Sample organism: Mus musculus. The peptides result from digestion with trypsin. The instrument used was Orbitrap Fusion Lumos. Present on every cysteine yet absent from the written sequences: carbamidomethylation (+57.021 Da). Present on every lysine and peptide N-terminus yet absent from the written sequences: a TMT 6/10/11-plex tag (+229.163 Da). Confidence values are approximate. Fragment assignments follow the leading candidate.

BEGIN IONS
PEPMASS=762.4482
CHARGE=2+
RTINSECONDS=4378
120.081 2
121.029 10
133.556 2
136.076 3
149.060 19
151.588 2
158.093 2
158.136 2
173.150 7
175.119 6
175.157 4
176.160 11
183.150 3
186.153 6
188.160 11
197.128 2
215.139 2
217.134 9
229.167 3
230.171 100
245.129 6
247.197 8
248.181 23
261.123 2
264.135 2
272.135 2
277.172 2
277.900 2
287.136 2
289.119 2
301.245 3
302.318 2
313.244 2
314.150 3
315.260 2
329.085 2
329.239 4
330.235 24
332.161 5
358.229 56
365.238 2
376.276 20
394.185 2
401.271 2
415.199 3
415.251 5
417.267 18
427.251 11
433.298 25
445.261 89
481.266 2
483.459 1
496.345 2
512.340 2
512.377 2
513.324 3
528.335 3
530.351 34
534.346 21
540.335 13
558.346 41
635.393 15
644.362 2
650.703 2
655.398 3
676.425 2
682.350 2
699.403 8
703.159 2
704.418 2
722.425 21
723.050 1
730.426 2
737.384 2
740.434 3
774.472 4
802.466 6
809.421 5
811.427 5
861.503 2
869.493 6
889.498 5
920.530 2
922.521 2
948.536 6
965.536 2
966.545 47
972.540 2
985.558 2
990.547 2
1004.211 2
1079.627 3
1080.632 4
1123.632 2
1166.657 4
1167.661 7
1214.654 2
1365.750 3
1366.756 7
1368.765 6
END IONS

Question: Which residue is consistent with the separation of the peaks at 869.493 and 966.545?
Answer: The spacing comes out at 97.052. That corresponds to proline (P), residue mass 97.053.

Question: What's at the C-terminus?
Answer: Lysine, written K.

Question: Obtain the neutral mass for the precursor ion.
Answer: First m/z − 1.00728, then × 2: 1522.882 Da.

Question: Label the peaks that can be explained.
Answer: {"376.276": "y1", "433.298": "y2", "534.346": "y3", "635.393": "y4", "722.425": "y5", "869.493": "y6", "966.545": "y7", "1079.627": "y8", "1166.657": "y9", "358.229": "b1", "445.261": "b2", "558.346": "b3", "655.398": "b4", "802.466": "b5", "889.498": "b6", "990.547": "b7", "704.418": "y5-H2O", "948.536": "y7-H2O", "427.251": "b2-H2O", "540.335": "b3-H2O", "972.540": "b7-H2O", "330.235": "a1", "417.267": "a2", "530.351": "a3", "774.472": "a5", "861.503": "a6", "217.134": "PF-CO internal", "245.129": "PF internal", "314.150": "PFS-H2O internal", "332.161": "PFS internal", "120.081": "F immonium", "230.171": "tag ion", "1080.632": "y8 13C"}

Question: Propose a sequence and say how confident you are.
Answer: QSLPFSTTGK (high)

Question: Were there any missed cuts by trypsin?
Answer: No site was missed.

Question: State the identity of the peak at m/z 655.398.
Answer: The ion b4 accounts for m/z 655.398: the first 4 residues (QSLP), charge 1+.